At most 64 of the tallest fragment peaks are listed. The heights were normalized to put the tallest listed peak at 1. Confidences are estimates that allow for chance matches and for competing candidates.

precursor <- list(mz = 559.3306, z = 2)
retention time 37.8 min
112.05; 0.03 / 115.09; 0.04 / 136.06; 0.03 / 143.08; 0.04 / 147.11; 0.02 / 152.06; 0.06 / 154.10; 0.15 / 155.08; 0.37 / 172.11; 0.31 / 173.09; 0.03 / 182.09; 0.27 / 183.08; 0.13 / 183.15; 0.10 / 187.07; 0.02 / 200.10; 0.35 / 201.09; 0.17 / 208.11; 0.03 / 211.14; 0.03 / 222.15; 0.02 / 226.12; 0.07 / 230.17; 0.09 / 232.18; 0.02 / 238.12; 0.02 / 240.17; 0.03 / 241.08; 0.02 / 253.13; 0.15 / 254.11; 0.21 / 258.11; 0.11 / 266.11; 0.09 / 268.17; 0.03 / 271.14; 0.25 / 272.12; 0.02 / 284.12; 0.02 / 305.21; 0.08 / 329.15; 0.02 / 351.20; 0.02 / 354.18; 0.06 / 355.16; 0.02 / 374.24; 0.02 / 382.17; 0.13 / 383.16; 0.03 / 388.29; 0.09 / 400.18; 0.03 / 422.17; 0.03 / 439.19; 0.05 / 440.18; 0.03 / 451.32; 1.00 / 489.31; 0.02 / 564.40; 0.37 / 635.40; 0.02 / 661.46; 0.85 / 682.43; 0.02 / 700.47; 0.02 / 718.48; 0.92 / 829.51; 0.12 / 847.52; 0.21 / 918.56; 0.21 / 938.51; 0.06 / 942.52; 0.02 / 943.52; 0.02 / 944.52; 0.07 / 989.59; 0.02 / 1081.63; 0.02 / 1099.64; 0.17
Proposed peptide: QAAEGPLK[TMTpro]
Posterior probability: 0.99
Other candidates: none
Theoretical neutral mass: 1116.6464 Da; Matched intensity: 85%; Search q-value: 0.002; Measured neutral mass: 1116.647 Da; Residues whose order the peaks leave open: none
Peak identities:
| m/z | ion |
|---|---|
| 115.09 | AA-CO internal |
| 143.08 | AA internal |
| 155.08 | GP internal |
| 172.11 | a2 |
| 173.09 | AE-CO internal |
| 182.09 | b2-H2O |
| 183.08 | b2-NH3 |
| 183.15 | PL-CO internal |
| 187.07 | EG internal |
| 200.10 | b2 |
| 201.09 | AE internal |
| 211.14 | PL internal |
| 253.13 | b3-H2O |
| 254.11 | b3-NH3 |
| 258.11 | AEG internal |
| 266.11 | EGP-H2O internal |
| 268.17 | GPL internal |
| 271.14 | b3 |
| 272.12 | AAE internal |
| 284.12 | EGP internal |
| 305.21 | tag ion |
| 329.15 | AAEG internal |
| 355.16 | AEGP internal |
| 382.17 | b4-H2O |
| 383.16 | b4-NH3 |
| 400.18 | b4 |
| 439.19 | b5-H2O |
| 440.18 | b5-NH3 |
| 451.32 | y1 |
| 564.40 | y2 |
| 661.46 | y3 |
| 700.47 | y4-H2O |
| 718.48 | y4 |
| 829.51 | y5-H2O |
| 847.52 | y5 |
| 918.56 | y6 |
| 989.59 | y7 |

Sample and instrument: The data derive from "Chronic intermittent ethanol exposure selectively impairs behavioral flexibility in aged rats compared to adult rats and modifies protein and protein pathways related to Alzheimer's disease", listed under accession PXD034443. The origin of the sample is Rattus norvegicus. Experimental condition: material: hippocampus; time: young adult (8 weeks old at start); extract: phosphopeptide enrichment; tmt mix: ethanol gavage and water gavage rats; fraction: 10. Enzymatic digestion was performed using trypsin. The instrument in this experiment was Q Exactive HF.